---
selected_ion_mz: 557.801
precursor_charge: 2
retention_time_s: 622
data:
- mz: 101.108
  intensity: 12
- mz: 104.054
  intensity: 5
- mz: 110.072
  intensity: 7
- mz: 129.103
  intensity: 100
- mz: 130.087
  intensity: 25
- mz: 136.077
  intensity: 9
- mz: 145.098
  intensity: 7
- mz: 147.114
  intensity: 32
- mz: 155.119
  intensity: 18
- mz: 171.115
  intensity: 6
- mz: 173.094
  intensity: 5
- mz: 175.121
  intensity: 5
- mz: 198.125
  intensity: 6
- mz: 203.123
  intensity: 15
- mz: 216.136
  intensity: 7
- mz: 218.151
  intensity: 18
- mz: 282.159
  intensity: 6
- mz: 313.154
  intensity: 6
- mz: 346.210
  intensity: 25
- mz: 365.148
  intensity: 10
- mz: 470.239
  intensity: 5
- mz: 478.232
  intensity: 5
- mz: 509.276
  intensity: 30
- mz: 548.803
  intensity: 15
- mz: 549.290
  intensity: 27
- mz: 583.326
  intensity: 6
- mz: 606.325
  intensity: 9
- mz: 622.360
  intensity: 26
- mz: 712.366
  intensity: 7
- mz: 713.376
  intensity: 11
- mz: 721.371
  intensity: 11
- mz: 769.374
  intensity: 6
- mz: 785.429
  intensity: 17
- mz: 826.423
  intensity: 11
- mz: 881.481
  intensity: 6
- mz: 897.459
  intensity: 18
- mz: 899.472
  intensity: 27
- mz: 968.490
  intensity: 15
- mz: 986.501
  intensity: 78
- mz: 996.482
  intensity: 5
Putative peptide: KSNYLYGAAK, high, 99%
Share of listed intensity explained: 80%
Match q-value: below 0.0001
From protein: Short-chain dehydrogenase (C3Y92_01135, A0A4P6HGP2)
Protein positions: 637-646
Measured neutral mass: 1113.587 Da
Stretches of unproven order: none
Fragment annotation: a1 at 101.108 | y1-H2O at 129.103 | y1-NH3 at 130.087 | imm(Y) at 136.077 | y1 at 147.114 | b2-H2O at 198.125 | b2 at 216.136 | y2 at 218.151 | b3-NH3 at 313.154 | y4 at 346.210 | internal SNY at 365.148 | internal SNYL at 478.232 | y5 at 509.276 | precursor-H2O²⁺ at 548.803 | precursor-NH3²⁺ at 549.290 | b5 at 606.325 | y6 at 622.360 | y7 at 785.429 | b7 at 826.423 | b8 at 897.459 | y8 at 899.472 | b9 at 968.490 | y9 at 986.501

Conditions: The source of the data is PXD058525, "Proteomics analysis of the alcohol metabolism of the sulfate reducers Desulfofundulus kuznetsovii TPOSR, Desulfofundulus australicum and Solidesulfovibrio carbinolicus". Enzymatic digestion was performed using trypsin. Mass spectrometer: Orbitrap Exploris 480. Fragmentation method: HCD.